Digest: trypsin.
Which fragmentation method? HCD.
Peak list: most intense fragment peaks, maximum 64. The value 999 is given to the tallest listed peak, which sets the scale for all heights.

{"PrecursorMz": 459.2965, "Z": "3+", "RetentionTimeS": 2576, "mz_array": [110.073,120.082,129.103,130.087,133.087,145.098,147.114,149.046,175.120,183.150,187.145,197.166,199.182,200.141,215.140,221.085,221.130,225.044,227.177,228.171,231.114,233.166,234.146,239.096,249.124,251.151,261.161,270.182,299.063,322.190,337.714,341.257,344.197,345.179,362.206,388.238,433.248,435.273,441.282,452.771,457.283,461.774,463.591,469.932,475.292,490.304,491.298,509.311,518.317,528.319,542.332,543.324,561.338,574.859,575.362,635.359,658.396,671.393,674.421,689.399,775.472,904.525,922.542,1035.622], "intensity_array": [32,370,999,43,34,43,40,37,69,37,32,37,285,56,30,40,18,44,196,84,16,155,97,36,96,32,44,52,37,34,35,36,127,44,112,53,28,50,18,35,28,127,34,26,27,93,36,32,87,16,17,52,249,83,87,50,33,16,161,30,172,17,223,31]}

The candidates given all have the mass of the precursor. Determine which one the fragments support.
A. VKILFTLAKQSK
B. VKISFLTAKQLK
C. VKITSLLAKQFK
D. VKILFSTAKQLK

VKILFTLAKQSK (A). For the b and y ions, the match counts are 16 for A, 7 for B, 6 for C and 10 for D.

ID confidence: secure
Assignments: 120.082: immonium F, 129.103: y1-H2O, 130.087: y1-NH3, 147.114: y1, 187.145: int TL-CO, 199.182: int IL-CO, 200.141: int AK, 215.140: int TL, 221.130: int FT-CO, 227.177: int IL, 228.171: b2, 231.114: int FT-H2O, 233.166: int LF-CO, 234.146: y2, 249.124: int FT, 261.161: int LF, 337.714: y6++, 341.257: b3, 344.197: y3-H2O, 345.179: y3-NH3, 362.206: y3, 388.238: y7++, 433.248: int FTLA, 441.282: int LAKQ, 452.771: y8-H2O++, 461.774: y8++, 475.292: int ILFT, 490.304: y4, 509.311: y9-H2O++, 518.317: y9++, 543.324: y5-H2O, 561.338: y5, 574.859: y10++, 575.362: y10++ isotope, 674.421: y6, 775.472: y7, 904.525: y8-H2O, 922.542: y8, 1035.622: y9